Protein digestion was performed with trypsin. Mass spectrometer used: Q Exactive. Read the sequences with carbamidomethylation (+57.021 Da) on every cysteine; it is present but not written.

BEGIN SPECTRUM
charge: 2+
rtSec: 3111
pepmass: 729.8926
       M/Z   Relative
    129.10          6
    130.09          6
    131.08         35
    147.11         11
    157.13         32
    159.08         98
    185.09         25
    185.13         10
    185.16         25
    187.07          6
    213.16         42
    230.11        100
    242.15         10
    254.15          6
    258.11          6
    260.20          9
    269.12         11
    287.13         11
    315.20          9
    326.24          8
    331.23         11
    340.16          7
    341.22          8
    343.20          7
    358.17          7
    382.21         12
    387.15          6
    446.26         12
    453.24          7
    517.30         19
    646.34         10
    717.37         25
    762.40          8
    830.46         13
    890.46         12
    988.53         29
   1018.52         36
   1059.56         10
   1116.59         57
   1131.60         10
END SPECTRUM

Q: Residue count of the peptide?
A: Number of residues: 16.

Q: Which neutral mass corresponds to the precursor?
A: Computed: 1457.771 Da. Method: (m/z − 1.00728) × 2.

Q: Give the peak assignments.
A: 129.10 [y1-H2O], 130.09 [y1-NH3], 131.08 [a2], 147.11 [y1], 157.13 [int. AI-CO], 159.08 [b2], 185.13 [int. AI], 187.07 [int. AD], 230.11 [b3], 242.15 [int. AIG], 258.11 [int. ADA], 260.20 [y2], 287.13 [int. GAGT], 315.20 [a4], 331.23 [y3], 343.20 [b4], 382.21 [b5-H2O], 387.15 [int. AEAD], 446.26 [y4], 453.24 [b6-H2O], 517.30 [y5], 646.34 [y6], 717.37 [y7], 830.46 [y8], 988.53 [y10], 1059.56 [y11], 1116.59 [y12]

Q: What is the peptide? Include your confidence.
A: SAAIGAGTLAEADALK
Posterior probability: 99%